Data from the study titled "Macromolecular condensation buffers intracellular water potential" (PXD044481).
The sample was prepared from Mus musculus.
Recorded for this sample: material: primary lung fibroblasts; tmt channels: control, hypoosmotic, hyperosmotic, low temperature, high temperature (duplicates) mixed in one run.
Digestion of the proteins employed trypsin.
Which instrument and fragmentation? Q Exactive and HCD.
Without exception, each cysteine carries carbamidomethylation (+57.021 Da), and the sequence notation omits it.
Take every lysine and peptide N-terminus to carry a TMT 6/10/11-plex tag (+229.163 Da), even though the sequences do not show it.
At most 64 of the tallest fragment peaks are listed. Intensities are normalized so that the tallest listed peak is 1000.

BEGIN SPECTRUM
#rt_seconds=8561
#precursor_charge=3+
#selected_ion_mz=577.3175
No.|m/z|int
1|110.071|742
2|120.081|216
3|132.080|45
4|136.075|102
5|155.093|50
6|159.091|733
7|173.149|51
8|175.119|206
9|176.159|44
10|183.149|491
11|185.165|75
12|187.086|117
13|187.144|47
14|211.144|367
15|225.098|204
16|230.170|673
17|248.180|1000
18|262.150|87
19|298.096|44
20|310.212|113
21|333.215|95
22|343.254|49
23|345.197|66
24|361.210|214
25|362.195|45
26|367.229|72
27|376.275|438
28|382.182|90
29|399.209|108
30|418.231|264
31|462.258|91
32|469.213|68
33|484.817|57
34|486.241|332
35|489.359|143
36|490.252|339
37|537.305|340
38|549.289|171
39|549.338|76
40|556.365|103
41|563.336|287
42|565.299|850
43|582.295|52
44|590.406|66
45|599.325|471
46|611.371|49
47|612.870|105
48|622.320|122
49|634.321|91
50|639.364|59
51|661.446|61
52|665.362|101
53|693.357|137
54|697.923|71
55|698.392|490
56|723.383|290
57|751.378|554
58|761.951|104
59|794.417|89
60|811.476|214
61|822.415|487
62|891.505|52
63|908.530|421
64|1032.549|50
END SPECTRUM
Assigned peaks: y1 +R (175.119), y2 +S (262.150), y3 +H (399.209), y4 +S (486.241), y5 +L (599.325), y6 +V (698.392), y7 +L (811.476), y8 +P (908.530), b1 +M (361.210), b2 +G (418.231), b3 +F (565.299), b4 +W (751.378), b5 +A (822.415), b7 +PL (1032.549), y3-NH3 (382.182), y4-NH3 (469.213), y5-NH3 (582.295), y8-NH3 (891.505), a1 (333.215), a3 (537.305), a4 (723.383), a5 (794.417), int. PL-CO (183.149), int. PL (211.144), int. SH (225.098), int. PLV (310.212), immonium H (110.071), immonium F (120.081), immonium W (159.091), cleaved tag (230.170)
Top candidate: MGFWAPLVLSHSR
Certainty: firm
Mods: only the fixed ones; Formula: C78[13C]4H125N20[15N]O18S; Monoisotopic mass: 1728.9337 Da; Error: -1.7 ppm; Matched intensity: 68%; Bond coverage: 12 of 12; Species: Mus musculus; Neutral mass: 1728.931 Da; Order not fixed by the main ion series: none